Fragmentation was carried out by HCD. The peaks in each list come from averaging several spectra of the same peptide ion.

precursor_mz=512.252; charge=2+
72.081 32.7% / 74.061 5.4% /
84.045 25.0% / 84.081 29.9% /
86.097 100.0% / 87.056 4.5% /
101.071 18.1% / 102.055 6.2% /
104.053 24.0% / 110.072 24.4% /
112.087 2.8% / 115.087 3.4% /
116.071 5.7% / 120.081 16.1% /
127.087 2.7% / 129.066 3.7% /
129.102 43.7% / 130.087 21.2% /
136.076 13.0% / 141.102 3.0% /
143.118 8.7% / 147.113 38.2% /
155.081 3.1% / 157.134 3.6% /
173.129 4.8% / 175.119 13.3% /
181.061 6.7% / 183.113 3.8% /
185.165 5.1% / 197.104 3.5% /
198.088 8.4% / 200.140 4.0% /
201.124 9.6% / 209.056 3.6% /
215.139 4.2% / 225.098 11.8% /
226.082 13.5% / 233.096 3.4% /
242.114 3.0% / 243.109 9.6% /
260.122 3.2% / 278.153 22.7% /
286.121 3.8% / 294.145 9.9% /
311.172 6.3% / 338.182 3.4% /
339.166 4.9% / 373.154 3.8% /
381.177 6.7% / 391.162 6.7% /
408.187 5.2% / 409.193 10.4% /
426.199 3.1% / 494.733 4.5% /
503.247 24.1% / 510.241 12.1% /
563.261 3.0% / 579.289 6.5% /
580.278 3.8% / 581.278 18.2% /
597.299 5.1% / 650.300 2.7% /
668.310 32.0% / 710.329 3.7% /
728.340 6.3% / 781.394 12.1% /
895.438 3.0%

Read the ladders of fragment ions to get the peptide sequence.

The precursor at m/z 512.252, charge 2+, has a neutral mass of 1022.489 Da.

The y ions, taken from the C-terminus, build up from water plus a proton (19.018):
y1 147.113: +128.095 = K
y2 278.153: +131.040 = M
y3 409.193: +131.040 = M
y4 510.241: +101.048 = T
y5 581.278: +71.037 = A
y6 668.310: +87.032 = S
y7 781.394: +113.084 = L/I
y8 895.438: +114.044 = N
The gap from the last y ion to the whole peptide (MH+) is 128.06, which corresponds to Q

Calculated mass 1022.489 Da; matched peptide QNLSATMMK. The ladders do not distinguish L from I.

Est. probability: 99%
Ion assignments: 147.113 is y1+, 278.153 is y2+, 409.193 is y3+, 510.241 is y4+, 581.278 is y5+, 668.310 is y6+, 781.394 is y7+, 895.438 is y8+, 243.109 is b2+, 129.102 is y1-H2O+, 130.087 is y1-NH3+, 650.300 is y6-H2O+, 225.098 is b2-H2O+, 226.082 is b2-NH3+, 338.182 is b3-H2O+, 339.166 is b3-NH3+, 426.199 is b4-NH3+, 597.299 is b6-H2O+, 728.340 is b7-H2O+, 101.071 is a1+, 503.247 is prec-H2O++, 173.129 is int. LS-CO, 183.113 is int. LS-H2O, 201.124 is int. LS, 233.096 is int. TM, 242.114 is int. SAT-H2O, 260.122 is int. SAT, 391.162 is int. SATM, 74.061 is immonium T, 84.045 is immonium Q-NH3, 84.081 is immonium K-NH3, 86.097 is immonium L/I, 87.056 is immonium N, 104.053 is immonium M